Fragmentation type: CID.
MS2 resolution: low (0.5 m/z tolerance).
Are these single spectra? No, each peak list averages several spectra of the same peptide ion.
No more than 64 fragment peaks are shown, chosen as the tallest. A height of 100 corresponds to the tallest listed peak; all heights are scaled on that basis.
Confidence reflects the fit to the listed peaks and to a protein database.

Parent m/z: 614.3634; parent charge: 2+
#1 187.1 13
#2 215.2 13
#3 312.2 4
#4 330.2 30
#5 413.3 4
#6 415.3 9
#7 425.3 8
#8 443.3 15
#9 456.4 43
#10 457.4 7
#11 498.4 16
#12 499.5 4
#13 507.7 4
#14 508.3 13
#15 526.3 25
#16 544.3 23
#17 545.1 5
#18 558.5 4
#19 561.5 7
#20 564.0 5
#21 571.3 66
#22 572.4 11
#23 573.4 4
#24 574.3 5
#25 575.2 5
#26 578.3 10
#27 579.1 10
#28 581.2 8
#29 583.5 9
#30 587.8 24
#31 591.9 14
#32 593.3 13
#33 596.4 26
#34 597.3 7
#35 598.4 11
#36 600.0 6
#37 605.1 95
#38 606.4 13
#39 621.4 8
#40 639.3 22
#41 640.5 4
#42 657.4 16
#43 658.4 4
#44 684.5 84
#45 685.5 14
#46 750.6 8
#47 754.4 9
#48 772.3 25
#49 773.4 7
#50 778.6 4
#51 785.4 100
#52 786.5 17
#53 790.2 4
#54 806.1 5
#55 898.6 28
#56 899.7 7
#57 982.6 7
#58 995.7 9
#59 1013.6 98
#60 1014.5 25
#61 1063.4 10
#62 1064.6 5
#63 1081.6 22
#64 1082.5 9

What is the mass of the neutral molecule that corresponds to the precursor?
Neutral mass = 2 × (m/z − 1.00728) = 1226.712 Da.

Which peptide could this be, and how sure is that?
TLDLTLDPIVK
Certainty: 99%

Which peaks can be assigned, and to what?
ion	m/z
y4	456.4
y5	571.3
y6	684.5
y7	785.4
y8	898.6
y9	1013.6
y10 2+	564.0
b2	215.2
b3	330.2
b4	443.3
b5	544.3
b6	657.4
b7	772.3
b9	982.6
b10	1081.6
b3-H2O	312.2
b4-H2O	425.3
b5-H2O	526.3
b6-H2O	639.3
b7-H2O	754.4
a2	187.1
a4	415.3
p-H2O 2+	605.1
y4 iso1	457.4
y5 iso1	572.4
b6 iso1	658.4
y6 iso1	685.5
b7 iso1	773.4
y7 iso1	786.5
y8 iso1	899.7
y9 iso1	1014.5
b10 iso1	1082.5

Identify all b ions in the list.
b2, b3, b4, b5, b6, b7, b9 and b10.

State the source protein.
Aminopeptidase 1 (ape1, Q9USX1), residues 762 to 772.

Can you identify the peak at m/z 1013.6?
For m/z 1013.6, the assignment is y9: the last 9 residues (DLTLDPIVK), charge 1+.